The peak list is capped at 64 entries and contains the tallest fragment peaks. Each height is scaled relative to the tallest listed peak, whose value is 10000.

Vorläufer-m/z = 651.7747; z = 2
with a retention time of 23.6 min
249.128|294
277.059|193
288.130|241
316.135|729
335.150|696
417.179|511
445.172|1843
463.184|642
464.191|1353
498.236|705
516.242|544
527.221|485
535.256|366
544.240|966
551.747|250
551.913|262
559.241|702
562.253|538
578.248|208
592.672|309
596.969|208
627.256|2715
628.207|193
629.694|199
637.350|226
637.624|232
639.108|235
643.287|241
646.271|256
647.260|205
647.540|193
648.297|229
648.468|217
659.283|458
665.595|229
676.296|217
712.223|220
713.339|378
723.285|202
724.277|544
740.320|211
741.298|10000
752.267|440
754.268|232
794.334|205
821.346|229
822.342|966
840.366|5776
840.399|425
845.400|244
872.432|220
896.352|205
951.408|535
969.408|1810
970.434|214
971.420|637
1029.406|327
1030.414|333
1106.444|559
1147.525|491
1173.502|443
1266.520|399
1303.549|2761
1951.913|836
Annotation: 335.150 = y2 | 445.172 = b4-H2O | 463.184 = b4 | 464.191 = y3 | 544.240 = b5-H2O | 562.253 = b5 | 578.248 = y9-H2O²⁺ | 627.256 = y4 | 648.297 = a6 | 676.296 = b6 | 723.285 = y5-H2O | 724.277 = y5-NH3 | 741.298 = y5 | 821.346 = b7-H2O | 822.342 = b7-NH3 | 840.366 = y6 | 951.408 = y7-H2O | 969.408 = y7 | 1173.502 = y9
Best candidate: EGFEVNYEC[Carbamidomethyl]R
Posterior probability: 99%
Close rivals: -
Mods: carbamidomethylation on C9 | Formula: C55H79N15O20S | Precursor error: +0.2 ppm | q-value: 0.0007 | Precursor neutral mass: 1301.535 Da

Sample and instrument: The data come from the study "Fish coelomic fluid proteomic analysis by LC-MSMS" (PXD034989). Digestion was done with trypsin. The mass spectrometer used for acquisition was timsTOF Pro.